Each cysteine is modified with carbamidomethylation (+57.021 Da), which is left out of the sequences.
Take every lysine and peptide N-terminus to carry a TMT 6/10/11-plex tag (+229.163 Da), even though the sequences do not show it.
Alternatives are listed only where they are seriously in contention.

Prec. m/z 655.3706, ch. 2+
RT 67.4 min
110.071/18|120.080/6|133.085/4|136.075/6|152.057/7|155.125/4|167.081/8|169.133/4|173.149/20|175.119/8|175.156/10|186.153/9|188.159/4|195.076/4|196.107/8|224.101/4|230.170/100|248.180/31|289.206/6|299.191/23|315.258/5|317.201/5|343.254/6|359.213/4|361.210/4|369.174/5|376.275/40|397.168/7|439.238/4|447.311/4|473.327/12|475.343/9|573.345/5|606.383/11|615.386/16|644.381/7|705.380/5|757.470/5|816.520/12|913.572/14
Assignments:
230.170	whole tag
369.174	a1+
376.275	y1+
397.168	b1+
439.238	int PPLM
475.343	y2+
606.383	y3+
816.520	y5+
913.572	y6+
Candidates, best first:
#1 S(ph)PPLMVK (confidence 99%)
Modifications: phosphorylation on S1 | Formula: C51[13C]8H103N10[15N]2O16PS | Theoretical neutral mass: 1308.7282 Da | Mass error: -1.2 ppm | Backbone bonds with an ion: 5 of 6 | Protein's organism: Homo sapiens | Order taken from the database: P3-L4

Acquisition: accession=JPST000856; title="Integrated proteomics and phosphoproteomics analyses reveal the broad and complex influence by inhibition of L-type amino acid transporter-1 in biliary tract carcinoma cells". The sample under study is from Homo sapiens. Sample conditions: strain: HuCCT1; material: biliary tract cancer cells; extract: IMAC phosphopeptide enrichment. Enzyme used for proteolysis: trypsin. MS used: Q Exactive.